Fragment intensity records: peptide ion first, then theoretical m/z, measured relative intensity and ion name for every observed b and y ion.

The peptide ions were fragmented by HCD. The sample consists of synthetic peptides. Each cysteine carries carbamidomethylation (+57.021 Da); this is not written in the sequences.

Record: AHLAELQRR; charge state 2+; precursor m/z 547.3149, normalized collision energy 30
175.1190 56 y1
209.1033 100 b2
286.6850 3 y4++
322.1874 49 b3
331.2201 4 y2
393.2245 17 b4
443.2669 19 y7++
511.7963 23 y8++
522.2671 15 b5
572.3627 21 y4
701.4053 5 y5
772.4424 22 y6
885.5265 24 y7
919.5108 23 b8

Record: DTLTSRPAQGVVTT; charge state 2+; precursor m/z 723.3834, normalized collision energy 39
120.0655 29 y1
217.0819 31 b2
221.1132 61 y2
320.1816 1 y3
330.1660 7 b3
431.2137 10 b4
485.7513 2 b9++
514.2620 7 b10++
613.3304 2 b12++
674.3468 32 b6
772.4199 2 y8
842.4366 7 b8
928.5211 3 y9
970.4952 10 b9
1015.5531 10 y10
1027.5167 100 b10
1116.6007 11 y11
1126.5851 52 b11
1225.6536 14 b12
1229.6848 2 y12

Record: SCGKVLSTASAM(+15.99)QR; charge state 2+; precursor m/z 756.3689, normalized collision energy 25
175.1190 5 y1
248.0699 24 b2
305.0914 14 b3
433.1864 31 b4
450.2129 5 y3
521.2501 6 y4
532.2548 73 b5
604.3268 10 y11++
608.2820 17 y5
632.8375 29 y12++
645.3389 59 b6
679.3192 21 y6
712.8528 9 y13++
732.3709 18 b7
780.3669 33 y7
833.4186 7 b8
867.3989 75 y8
904.4557 11 b9
980.4830 100 y9
991.4877 3 b10
1062.5248 4 b11
1079.5514 61 y10
1264.6678 6 y12
1337.6188 3 b13

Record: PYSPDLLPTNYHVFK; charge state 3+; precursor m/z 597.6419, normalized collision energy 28
147.1128 10 y1
197.1284 4 y3++
261.1234 14 b2
294.1812 8 y2
348.1554 16 b3
393.2496 5 y3
503.2613 100 y8++
559.8033 4 y9++
560.2351 18 b5
673.3192 76 b6
693.3719 6 y5
722.3852 10 y12++
765.9012 14 y13++
786.4033 24 b7
807.4148 10 y6
847.4329 7 y14++
908.4625 11 y7
1005.5153 71 y8

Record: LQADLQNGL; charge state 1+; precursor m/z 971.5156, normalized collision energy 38
132.1019 2 y1
189.1234 8 y2
242.1499 100 b2
303.1663 3 y3
313.1870 14 b3
428.2140 32 b4
541.2980 6 b5

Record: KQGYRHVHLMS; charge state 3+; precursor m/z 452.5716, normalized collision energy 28
106.0499 16 y1
237.0903 16 y2
503.7701 100 b8++
560.3121 95 b9++
614.3062 16 y10++
625.8324 9 b10++